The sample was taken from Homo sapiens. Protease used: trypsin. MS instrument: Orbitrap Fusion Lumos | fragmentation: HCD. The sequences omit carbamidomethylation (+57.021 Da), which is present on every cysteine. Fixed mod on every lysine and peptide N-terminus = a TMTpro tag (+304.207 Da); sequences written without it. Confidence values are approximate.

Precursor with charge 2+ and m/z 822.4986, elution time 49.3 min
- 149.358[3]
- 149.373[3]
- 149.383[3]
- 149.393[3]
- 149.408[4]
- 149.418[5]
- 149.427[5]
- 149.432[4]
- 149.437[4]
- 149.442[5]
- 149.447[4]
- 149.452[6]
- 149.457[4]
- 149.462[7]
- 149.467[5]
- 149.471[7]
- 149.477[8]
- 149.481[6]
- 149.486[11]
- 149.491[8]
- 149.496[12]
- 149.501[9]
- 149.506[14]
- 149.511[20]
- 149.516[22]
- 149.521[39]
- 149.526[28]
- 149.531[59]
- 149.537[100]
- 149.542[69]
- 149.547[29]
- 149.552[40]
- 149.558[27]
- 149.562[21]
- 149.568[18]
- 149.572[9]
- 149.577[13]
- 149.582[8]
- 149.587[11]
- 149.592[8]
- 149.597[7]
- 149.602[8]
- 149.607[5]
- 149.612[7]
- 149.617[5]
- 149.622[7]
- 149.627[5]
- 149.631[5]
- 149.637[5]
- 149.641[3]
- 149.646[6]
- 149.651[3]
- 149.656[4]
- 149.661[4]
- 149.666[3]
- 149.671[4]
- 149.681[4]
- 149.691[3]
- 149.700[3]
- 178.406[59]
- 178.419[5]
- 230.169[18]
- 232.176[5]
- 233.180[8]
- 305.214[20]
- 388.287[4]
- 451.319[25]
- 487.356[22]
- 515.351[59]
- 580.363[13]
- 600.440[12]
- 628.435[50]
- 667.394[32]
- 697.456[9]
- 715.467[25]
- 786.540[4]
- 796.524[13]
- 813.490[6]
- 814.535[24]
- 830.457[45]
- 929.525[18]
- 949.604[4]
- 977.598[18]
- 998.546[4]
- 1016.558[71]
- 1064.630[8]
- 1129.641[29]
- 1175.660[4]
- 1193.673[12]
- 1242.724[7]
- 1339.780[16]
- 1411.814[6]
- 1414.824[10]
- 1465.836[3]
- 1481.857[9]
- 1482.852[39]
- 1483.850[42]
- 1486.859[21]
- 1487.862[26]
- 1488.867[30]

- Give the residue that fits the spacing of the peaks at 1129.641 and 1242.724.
  For a gap of 113.083, the match is leucine or isoleucine (L/I), with residue mass 113.084.

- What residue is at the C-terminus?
  K, that is, lysine.

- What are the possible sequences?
  PLISVYSEK
Confidence: secure, 99%

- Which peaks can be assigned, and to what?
  cleaved tag at 305.214 | y1 at 451.319 | a2 at 487.356 | b2 at 515.351 | y2 at 580.363 | a3 at 600.440 | b3 at 628.435 | y3 at 667.394 | b4-H2O at 697.456 | b4 at 715.467 | a5 at 786.540 | b5-H2O at 796.524 | precursor-H2O^2 at 813.490 | b5 at 814.535 | y4 at 830.457 | y5 at 929.525 | a6 at 949.604 | b6 at 977.598 | y6-H2O at 998.546 | y6 at 1016.558 | b7 at 1064.630 | y7 at 1129.641 | b8-H2O at 1175.660 | b8 at 1193.673 | y8 at 1242.724